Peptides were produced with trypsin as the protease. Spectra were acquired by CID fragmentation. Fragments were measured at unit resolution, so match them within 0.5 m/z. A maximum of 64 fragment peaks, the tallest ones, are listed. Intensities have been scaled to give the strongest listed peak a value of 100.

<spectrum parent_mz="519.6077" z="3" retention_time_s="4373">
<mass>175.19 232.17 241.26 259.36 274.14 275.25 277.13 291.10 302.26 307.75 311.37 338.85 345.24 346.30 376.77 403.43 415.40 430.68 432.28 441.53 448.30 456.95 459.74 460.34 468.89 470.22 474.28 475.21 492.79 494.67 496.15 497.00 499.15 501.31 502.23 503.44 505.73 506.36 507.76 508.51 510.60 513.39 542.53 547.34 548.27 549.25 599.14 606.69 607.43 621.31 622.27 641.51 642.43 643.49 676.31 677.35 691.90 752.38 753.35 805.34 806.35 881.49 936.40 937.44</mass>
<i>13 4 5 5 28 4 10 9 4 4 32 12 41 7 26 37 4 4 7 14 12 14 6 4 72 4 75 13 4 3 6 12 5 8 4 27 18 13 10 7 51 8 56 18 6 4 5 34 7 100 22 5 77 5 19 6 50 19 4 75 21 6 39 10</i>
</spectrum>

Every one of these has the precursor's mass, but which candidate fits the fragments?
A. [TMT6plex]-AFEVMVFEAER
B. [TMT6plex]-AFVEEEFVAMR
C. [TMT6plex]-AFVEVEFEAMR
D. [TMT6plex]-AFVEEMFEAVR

Which one? D, [TMT6plex]-AFVEEMFEAVR. The b and y ions that match come to 5 for A, 10 for B, 9 for C and 16 for D.

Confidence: 0.90
Peak labels:
y5+ 621.31
b9++ 642.43
b5+ 805.34
y4+ 474.28
b6++ 468.89
b7++ 542.53
b10++ 691.90
y3+ 345.24
b6+ 936.40
b5++ 403.43
b8++ 606.69
y5++ 311.37
y2+ 274.14
y6++ 376.77
y5+ isotope 622.27
b5+ isotope 806.35
y6+ 752.38
b4+ 676.31
y8++ 505.73
b3+ 547.34
y7++ 441.53
y1+ 175.19
y4+ isotope 475.21
b2+ 448.30
b4++ 338.85
b6+ isotope 937.44
y7-H2O++ 432.28
b4+ isotope 677.35
y7+ 881.49
b6-H2O++ 459.74
b3+ isotope 548.27
y6+ isotope 753.35